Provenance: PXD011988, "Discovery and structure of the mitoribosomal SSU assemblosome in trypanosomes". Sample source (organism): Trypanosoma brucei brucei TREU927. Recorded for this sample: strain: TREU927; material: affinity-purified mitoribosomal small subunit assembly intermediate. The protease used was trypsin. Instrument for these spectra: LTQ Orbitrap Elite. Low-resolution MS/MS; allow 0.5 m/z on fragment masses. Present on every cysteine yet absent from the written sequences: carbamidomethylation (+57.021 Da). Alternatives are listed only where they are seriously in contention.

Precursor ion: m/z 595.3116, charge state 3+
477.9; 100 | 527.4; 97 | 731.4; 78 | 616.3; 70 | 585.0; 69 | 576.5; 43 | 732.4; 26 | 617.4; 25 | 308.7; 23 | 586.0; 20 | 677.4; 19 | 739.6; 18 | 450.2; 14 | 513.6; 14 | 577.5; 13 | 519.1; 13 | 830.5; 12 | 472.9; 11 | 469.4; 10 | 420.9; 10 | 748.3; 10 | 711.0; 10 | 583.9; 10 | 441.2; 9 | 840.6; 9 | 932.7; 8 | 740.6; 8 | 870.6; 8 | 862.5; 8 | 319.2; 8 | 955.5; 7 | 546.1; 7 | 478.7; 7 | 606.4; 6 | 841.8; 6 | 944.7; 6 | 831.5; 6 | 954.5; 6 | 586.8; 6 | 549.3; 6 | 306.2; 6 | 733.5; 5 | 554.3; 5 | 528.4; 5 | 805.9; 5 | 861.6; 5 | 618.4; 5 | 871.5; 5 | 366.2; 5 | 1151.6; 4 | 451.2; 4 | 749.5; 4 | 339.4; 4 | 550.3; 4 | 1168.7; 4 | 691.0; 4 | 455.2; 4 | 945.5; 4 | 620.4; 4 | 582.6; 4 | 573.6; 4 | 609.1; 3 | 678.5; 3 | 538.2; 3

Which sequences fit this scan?
PARPALAYNVDPNVMR
Assignment confidence: 0.99

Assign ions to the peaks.
477.9 → b9++
527.4 → b10++
731.4 → y6
616.3 → y5
585.0 → b11++
732.4 → y6 M+1
617.4 → y5 M+1
308.7 → y5++
677.4 → b7
830.5 → y7
472.9 → y8++
420.9 → b8++
840.6 → b8
606.4 → b6
831.5 → y7 M+1
954.5 → b9
306.2 → y2
554.3 → y9++
366.2 → y6++
1151.6 → b11-NH3
339.4 → b7++
1168.7 → b11
678.5 → b7 M+1

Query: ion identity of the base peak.
m/z 477.9 is identified as b9++, representing the first 9 residues (PARPALAYN), charge 2+.